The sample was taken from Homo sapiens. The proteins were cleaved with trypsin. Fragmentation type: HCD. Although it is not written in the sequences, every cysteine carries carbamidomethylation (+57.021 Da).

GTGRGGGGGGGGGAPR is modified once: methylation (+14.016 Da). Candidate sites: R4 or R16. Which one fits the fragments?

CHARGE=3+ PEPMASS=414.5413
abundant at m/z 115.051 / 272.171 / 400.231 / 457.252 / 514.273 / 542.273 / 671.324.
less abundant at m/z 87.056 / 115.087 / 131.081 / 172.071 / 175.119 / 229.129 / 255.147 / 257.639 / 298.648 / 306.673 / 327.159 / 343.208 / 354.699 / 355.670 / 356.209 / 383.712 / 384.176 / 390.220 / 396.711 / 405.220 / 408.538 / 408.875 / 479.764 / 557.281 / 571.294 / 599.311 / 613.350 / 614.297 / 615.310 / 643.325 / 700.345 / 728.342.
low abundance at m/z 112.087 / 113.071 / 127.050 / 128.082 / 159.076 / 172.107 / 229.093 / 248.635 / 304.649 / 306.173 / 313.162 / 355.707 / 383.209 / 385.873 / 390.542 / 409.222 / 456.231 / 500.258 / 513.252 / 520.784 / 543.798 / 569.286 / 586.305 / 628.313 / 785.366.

The modification is placed on R4, which gives GTGR[Methyl]GGGGGGGGGAPR. R4 fits y4 at 400.231, y5 at 457.252 and y6 at 514.273; the alternative, R16, fails to.

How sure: 0.99
Explained peaks: 175.119 y1, 272.171 y2, 343.208 y3, 172.107 y3++, 400.231 y4, 457.252 y5, 229.129 y5++, 514.273 y6, 257.639 y6++, 571.294 y7, 628.313 y8, 542.273 y14++, 159.076 b2, 500.258 b6, 557.281 b7, 614.297 b8, 671.324 b9, 728.342 b10, 785.366 b11, 255.147 y2-NH3, 298.648 b8-H2O++, 327.159 b9-H2O++, 355.670 b10-H2O++, 384.176 b11-H2O++, 131.081 a2, 586.305 a8, 643.325 a9, 700.345 a10, 408.538 precursor-H2O+++, 87.056 int(GG-CO), 115.051 int(GG), 172.071 int(GGG), 229.093 int(GGGG), 112.087 Imm-R-NH3, 408.875 precursor-H2O+++ isotope